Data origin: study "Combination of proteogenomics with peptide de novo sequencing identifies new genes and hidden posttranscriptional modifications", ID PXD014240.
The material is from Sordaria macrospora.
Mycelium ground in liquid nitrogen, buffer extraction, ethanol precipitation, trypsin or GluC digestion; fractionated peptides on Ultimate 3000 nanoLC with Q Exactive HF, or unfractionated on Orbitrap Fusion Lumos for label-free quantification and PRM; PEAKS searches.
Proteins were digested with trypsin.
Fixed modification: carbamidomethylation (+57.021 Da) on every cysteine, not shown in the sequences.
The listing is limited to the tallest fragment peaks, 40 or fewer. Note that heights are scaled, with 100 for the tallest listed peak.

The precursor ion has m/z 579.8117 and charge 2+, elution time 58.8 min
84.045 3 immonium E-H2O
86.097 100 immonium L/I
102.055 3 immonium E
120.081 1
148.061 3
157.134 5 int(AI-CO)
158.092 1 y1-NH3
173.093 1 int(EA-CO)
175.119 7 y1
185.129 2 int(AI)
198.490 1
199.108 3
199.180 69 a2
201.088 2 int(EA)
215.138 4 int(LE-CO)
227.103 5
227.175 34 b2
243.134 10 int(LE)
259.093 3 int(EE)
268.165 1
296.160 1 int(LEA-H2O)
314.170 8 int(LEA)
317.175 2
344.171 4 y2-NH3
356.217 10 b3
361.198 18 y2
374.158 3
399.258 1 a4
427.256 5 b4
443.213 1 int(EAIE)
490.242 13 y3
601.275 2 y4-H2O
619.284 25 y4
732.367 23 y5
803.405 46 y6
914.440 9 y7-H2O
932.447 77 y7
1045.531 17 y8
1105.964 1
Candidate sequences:
1. ILEAIEEWR, 0.99
Modified residues: none; Elemental formula: C53H83N13O16; Precursor mass error: +0.7 ppm; Intensity explained: 96%; Bonds covered: 8 of 8; Source protein: Uncharacterized protein (SMACR_06414, A0A8S8ZIA6); Protein's organism: Sordaria macrospora; Neutral mass: 1157.609 Da; Stretches of unproven order: none